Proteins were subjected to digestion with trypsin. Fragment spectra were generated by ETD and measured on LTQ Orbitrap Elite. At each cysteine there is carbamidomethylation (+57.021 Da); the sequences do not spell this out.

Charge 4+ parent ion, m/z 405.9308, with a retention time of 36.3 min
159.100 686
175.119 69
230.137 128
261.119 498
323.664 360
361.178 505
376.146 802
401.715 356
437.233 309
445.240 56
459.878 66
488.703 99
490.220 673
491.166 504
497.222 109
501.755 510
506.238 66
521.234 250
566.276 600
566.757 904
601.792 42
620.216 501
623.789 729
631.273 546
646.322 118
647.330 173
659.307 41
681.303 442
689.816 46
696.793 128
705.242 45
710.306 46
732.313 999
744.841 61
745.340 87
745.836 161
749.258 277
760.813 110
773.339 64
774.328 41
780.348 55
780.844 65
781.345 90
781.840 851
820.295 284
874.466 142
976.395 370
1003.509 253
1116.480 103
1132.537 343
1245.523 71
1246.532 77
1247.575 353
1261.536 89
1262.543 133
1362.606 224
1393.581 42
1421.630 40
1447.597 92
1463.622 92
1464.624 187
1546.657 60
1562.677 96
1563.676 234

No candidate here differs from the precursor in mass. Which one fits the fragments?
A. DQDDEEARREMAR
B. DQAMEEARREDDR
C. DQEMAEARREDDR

Select A (DQDDEEARREMAR).

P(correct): 0.99
Peak assignments: 159.100 z1, 175.119 y1, 230.137 z2, 261.119 c2, 323.664 z5++, 361.178 z3, 376.146 c3, 401.715 z6++, 437.233 z7++, 488.703 c8++, 490.220 z4, 497.222 z12+++, 501.755 z8++, 506.238 y4, 566.276 z9++, 566.757 c9++, 620.216 c5, 623.789 z10++, 631.273 c10++, 646.322 z5, 647.330 z5+H, 681.303 z11++, 696.793 c11++, 732.313 c12++, 749.258 c6, 820.295 c7, 874.466 z7+H, 976.395 c8, 1003.509 z8+H, 1247.575 z10+H, 1261.536 c10, 1262.543 c10 isotope, 1362.606 z11+H, 1463.622 c12